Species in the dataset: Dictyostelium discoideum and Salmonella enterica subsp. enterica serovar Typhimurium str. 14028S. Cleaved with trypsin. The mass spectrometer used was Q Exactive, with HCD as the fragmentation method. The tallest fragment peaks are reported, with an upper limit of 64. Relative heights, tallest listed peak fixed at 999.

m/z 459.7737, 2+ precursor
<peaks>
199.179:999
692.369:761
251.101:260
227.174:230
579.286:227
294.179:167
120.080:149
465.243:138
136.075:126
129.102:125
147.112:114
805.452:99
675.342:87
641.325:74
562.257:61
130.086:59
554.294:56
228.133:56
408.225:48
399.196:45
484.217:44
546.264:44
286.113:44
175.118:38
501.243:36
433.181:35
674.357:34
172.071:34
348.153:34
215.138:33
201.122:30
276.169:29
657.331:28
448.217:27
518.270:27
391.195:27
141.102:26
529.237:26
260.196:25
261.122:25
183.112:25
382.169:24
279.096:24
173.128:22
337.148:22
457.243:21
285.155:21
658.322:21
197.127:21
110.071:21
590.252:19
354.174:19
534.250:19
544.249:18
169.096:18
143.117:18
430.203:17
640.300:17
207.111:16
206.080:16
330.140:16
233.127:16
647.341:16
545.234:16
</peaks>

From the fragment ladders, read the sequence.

Neutral precursor mass: 917.533 Da, from m/z 459.7737 at charge 2+.

From a start of water plus a proton (19.018), the y ions read from the C-terminal end:
y1 147.112: +128.094 = K
y2 294.179: +147.067 = F
y3 408.225: +114.046 = N
y4 465.243: +57.018 = G
y5 579.286: +114.043 = N
y6 692.369: +113.083 = L/I
y7 805.452: +113.083 = L/I
Gap between the last y ion and the whole peptide (MH+): 113.09 = L/I

LILNGNFK matches; calculated mass 917.533 Da. Note that the steps do not separate L from I.

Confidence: 99%
Fragment annotation: 120.080 -> immonium F, 129.102 -> y1-H2O, 130.086 -> y1-NH3, 147.112 -> y1, 172.071 -> internal NG, 199.179 -> a2, 227.174 -> b2, 228.133 -> internal LN, 233.127 -> y4(2+), 276.169 -> y2-H2O, 285.155 -> internal LNG, 286.113 -> internal NGN, 294.179 -> y2, 391.195 -> y3-NH3, 399.196 -> internal LNGN, 408.225 -> y3, 433.181 -> internal NGNF, 448.217 -> y4-NH3, 465.243 -> y4, 562.257 -> y5-NH3, 579.286 -> y5, 675.342 -> y6-NH3, 692.369 -> y6, 805.452 -> y7